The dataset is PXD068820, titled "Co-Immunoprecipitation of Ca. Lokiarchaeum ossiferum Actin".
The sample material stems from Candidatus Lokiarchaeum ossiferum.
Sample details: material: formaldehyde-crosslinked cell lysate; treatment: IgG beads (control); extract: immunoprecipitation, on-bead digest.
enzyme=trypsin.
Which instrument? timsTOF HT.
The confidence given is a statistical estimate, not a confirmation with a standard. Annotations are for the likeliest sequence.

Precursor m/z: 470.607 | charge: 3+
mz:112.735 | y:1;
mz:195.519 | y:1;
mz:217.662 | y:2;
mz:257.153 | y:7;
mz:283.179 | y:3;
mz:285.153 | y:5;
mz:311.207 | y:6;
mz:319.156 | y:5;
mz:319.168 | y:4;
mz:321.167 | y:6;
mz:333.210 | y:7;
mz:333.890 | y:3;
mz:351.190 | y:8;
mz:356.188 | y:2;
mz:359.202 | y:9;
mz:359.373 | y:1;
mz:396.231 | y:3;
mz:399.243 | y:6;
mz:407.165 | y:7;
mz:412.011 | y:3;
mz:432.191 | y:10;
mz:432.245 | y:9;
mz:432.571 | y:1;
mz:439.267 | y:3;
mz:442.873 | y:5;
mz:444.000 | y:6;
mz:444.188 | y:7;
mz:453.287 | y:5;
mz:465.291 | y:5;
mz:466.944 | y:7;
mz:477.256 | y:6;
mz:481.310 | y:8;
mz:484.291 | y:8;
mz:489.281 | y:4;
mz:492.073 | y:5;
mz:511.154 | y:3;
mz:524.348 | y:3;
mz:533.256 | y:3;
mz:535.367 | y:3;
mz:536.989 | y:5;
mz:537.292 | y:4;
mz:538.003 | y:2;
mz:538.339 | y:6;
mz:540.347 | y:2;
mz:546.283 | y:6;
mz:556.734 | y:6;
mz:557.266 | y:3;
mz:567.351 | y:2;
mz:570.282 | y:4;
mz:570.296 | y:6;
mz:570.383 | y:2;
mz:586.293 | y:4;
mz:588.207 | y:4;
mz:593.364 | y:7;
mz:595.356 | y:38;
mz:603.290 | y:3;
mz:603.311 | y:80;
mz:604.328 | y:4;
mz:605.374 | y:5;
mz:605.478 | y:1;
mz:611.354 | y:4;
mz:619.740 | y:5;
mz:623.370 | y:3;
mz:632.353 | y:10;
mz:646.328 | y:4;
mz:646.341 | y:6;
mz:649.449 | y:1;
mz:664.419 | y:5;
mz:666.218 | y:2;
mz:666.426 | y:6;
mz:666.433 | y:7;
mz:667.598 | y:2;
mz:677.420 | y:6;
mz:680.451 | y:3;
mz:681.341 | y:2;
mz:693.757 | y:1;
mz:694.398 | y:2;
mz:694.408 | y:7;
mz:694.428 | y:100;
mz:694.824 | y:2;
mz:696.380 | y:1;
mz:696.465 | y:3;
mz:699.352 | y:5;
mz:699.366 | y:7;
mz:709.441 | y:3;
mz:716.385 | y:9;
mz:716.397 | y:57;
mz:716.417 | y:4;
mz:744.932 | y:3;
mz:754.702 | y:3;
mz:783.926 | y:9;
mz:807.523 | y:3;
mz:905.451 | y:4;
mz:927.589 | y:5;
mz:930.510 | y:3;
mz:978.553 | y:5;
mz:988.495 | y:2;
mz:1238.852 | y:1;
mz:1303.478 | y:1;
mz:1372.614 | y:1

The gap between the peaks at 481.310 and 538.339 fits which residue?
Observed 57.029, residue mass 57.021, matched to glycine (G).

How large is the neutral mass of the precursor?
It is 1408.799 Da, since (m/z − 1.00728) × 3 gives that value.

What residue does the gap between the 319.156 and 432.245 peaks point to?
The two peaks differ by 113.089; this matches leucine or isoleucine (L/I), residue mass 113.084.

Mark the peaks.
319.156: y3+ | 432.245: y4+ | 546.283: y5+ | 603.311: y6+ | 716.397: y7+ | 481.310: b5+ | 538.339: b6+ | 595.356: b7+ | 694.428: b8+ | 807.523: b9+ | 632.353: b14++ | 586.293: y6-NH3+ | 699.366: y7-NH3+ | 666.426: a8+

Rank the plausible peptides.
{"KPIAAGGVLGNIGDK": "99%"}

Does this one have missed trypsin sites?
Missed cleavages: none.

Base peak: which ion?
That's b8+ at m/z 694.428, in other words the first 8 residues (KPIAAGGV), charge 1+.

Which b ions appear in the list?
b5, b6, b7, b8, b9 and b14.